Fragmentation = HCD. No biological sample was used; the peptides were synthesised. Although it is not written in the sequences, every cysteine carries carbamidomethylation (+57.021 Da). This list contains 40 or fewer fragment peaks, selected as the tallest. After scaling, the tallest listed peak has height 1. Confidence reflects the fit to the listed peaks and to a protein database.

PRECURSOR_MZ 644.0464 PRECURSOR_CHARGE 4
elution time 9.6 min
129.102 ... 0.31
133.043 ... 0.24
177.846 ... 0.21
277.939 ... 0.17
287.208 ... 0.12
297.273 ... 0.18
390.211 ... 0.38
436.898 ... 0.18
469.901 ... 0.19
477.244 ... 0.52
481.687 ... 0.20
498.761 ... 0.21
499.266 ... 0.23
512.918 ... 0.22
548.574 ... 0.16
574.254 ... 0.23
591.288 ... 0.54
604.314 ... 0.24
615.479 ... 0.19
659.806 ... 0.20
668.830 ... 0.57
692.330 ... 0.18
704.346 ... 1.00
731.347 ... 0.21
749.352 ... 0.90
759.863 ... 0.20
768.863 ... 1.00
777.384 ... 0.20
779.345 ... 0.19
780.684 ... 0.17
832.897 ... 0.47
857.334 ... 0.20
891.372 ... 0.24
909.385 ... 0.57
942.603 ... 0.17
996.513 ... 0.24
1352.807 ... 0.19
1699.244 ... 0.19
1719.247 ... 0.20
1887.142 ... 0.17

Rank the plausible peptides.
LKTHQHHNPNEAEQCGTNSSQR [0.99]

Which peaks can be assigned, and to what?
mz,ion
390.211,y3+
477.244,y4+
591.288,y5+
692.330,y6+
749.352,y7+
909.385,y8+
996.513,b8+
498.761,b8++
604.314,b10++
668.830,b11++
704.346,b12++
469.901,b12+++
768.863,b13++
512.918,b13+++
832.897,b14++
574.254,y5-NH3+
731.347,y7-H2O+
891.372,y8-H2O+
759.863,b13-H2O++
133.043,C(cam) immonium
499.266,b8++ isotope

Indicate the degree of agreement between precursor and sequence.
The error is -0.8 ppm relative to the theoretical m/z of 644.0469.

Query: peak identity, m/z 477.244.
The identity of the m/z 477.244 peak is y4+: the last 4 residues (SSQR), charge 1+.